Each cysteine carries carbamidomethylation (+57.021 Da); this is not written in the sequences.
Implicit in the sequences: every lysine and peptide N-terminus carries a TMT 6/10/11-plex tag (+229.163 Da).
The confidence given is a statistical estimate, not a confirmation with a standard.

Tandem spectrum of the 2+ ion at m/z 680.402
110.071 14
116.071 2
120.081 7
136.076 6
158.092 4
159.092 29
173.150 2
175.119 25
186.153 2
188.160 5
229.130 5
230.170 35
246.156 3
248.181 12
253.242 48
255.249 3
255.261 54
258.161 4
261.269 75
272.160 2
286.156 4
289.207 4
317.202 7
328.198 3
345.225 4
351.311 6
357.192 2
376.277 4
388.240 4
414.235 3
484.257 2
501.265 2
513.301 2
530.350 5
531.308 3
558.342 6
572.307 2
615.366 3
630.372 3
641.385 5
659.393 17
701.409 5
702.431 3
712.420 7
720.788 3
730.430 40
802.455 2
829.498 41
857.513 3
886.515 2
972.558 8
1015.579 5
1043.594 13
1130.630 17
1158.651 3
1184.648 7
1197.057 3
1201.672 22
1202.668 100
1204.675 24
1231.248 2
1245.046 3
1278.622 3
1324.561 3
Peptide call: SAGLTAVWVAR
ID confidence: high
Chemical formula: C59[13C]4H103N16[15N]O16
Cleavages seen: 9 of 10
Order taken from the database: G3-L4
Fragment assignments: y1 175.119, y2 246.156, y3 345.225, y4 531.308, y5 630.372, y6 701.409, y7 802.455, y9 972.558, y10 1043.594, b1 317.202, b2 388.240, b4 558.342, b5 659.393, b6 730.430, b7 829.498, b8 1015.579, y1-NH3 158.092, y2-NH3 229.130, y3-NH3 328.198, y10-H2O++ 513.301, b5-H2O 641.385, b6-H2O 712.420, a1 289.207, a4 530.350, a6 702.431, internal GLT 272.160, internal AVW 357.192, immonium W 159.092, whole tag 230.170

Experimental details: The sample was obtained from Mytilus galloprovincialis. Recorded for this sample: run type: fraction series; material: gills; mixed conditions: control, solvent control (acetone) and TDCPP 10 µg/L at 7 and 28 days; extract: high pH reversed-phase peptide fraction; fraction: fraction 8. Proteolytic enzyme: trypsin. MS instrument: LTQ Orbitrap Elite.